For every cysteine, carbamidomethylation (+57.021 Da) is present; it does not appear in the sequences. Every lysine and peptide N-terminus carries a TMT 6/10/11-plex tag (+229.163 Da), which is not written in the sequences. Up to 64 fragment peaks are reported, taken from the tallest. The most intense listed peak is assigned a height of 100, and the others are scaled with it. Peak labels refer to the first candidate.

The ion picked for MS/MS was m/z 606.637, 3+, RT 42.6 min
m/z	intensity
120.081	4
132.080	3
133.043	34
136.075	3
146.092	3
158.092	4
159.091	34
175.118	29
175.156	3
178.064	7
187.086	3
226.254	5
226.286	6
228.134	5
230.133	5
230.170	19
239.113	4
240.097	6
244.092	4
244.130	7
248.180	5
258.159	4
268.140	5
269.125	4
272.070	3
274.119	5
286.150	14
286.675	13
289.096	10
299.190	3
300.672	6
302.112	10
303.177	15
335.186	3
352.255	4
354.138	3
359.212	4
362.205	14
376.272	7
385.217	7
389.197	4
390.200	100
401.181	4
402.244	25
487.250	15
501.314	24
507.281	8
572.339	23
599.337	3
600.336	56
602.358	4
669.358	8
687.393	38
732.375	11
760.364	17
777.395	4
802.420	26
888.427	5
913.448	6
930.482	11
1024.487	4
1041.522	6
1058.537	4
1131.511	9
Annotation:
b1+ 390.20
b3+ 600.34
y5+ 687.39
Imm-C(cam) 133.04
Imm-W 159.09
y1+ 175.12
y6+ 802.42
y3+ 402.24
y4+ 501.31
a3+ 572.34
cleaved tag 230.17
b4+ 760.36
y2+ 303.18
b2+ 487.25
a1+ 362.21
y2-NH3+ 286.15
y7+ 930.48
a4+ 732.38
internal-DW 302.11
internal-CQ 289.10
b7+ 1131.51
y3-NH3+ 385.22
y7-NH3+ 913.45
b5+ 888.43
internal-LC 274.12
internal-VQ 228.13
y8+ 1058.54
y1-NH3+ 158.09
internal-DWV 401.18
internal-QD 244.09
Likeliest peptide: CPLCQQDWVVQR (confidence 99%)
Modifications: only the fixed ones
Formula: C75[13C]4H125N22[15N]O22S2
Matched intensity: 78%
Bond coverage: 11 of 11
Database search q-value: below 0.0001
Organism: Homo sapiens

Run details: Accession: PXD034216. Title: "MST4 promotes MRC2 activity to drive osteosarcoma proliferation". Sample organism: Homo sapiens. Conditions of this sample: strain: SaOS-2; material: osteosarcoma cells; tmt mix: MST4 overexpression and empty vector control, three replicates each. The peptides result from digestion with trypsin. Precursors were fragmented using HCD; instrument: Orbitrap Fusion.